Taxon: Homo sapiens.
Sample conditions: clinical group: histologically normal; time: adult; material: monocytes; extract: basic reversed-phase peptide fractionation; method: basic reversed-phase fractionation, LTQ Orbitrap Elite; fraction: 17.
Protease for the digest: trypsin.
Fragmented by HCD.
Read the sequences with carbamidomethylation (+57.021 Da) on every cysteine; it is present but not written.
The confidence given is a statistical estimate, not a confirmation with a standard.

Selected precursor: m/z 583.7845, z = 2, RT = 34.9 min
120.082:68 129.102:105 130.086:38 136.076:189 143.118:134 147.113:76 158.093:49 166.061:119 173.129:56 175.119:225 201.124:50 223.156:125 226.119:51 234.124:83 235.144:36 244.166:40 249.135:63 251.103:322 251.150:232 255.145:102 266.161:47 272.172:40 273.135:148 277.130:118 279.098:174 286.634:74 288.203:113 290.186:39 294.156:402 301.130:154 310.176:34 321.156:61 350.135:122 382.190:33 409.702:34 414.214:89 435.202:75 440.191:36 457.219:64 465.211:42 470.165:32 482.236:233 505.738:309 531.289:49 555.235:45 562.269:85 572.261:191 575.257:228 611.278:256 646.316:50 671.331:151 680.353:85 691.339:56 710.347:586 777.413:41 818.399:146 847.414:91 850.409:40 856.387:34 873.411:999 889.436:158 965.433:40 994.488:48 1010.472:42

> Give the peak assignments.
175.119 [y1 +R], 482.236 [y4 +GSY], 611.278 [y5 +E], 710.347 [y6 +V], 873.411 [y7 +Y], 1010.472 [y8 +H], 505.738 [y8^2], 294.156 [b2 +[+43.0058]-LH], 457.219 [b3 +Y], 158.093 [y1-NH3], 321.156 [y2-NH3], 465.211 [y4-NH3], 856.387 [y7-NH3], 129.102 [a1], 266.161 [a2], 251.103 [internal SY], 273.135 [internal HY-CO], 301.130 [internal HY], 136.076 [imm Y]

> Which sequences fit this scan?
* [+43.0058]-LHYVEGSYR (99%)

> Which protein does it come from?
Tetratricopeptide repeat protein 7A (TTC7A, Q9ULT0), residues 130 to 138.

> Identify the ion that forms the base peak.
The ion observed at m/z 873.411 is y7. It represents the last 7 residues (YVEGSYR), charge 1+.